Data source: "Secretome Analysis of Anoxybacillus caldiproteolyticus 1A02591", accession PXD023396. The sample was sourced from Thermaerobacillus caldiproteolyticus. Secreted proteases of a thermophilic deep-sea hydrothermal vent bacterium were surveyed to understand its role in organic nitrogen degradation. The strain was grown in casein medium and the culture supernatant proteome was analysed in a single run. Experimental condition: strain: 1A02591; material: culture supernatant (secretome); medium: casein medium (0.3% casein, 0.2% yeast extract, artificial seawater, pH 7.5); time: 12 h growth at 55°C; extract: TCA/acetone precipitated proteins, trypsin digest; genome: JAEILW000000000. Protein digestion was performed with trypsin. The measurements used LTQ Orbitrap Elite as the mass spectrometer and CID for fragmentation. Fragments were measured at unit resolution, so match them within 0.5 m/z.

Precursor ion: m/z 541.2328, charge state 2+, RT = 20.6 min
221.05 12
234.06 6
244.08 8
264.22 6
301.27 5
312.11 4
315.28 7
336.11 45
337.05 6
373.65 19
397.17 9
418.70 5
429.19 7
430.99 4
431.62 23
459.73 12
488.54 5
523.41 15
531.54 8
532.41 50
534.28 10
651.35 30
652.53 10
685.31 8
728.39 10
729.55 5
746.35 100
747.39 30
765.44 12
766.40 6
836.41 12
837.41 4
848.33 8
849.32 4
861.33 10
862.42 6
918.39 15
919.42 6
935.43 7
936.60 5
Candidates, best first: {"YGDPDHYSK": "secure"}
PTMs: none
Intensity explained: 68%
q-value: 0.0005
Source protein: Neutral metalloproteinase (HNR31_000623, A0A7V9Z4I5)
Protein positions: 445-453
Taxon: Thermaerobacillus caldiproteolyticus
Observed mass: 1080.451 Da
Interpreted peaks: 221.05 -> b2; 234.06 -> y2; 336.11 -> b3; 373.65 -> y6^2; 397.17 -> y3; 459.73 -> y8^2; 532.41 -> precursor-H2O^2; 534.28 -> y4; 685.31 -> b6; 728.39 -> y6-H2O; 729.55 -> y6-H2O isotope; 746.35 -> y6; 747.39 -> y6 isotope; 848.33 -> b7; 849.32 -> b7 isotope; 861.33 -> y7; 862.42 -> y7 isotope; 918.39 -> y8; 919.42 -> y8 isotope; 935.43 -> b8; 936.60 -> b8 isotope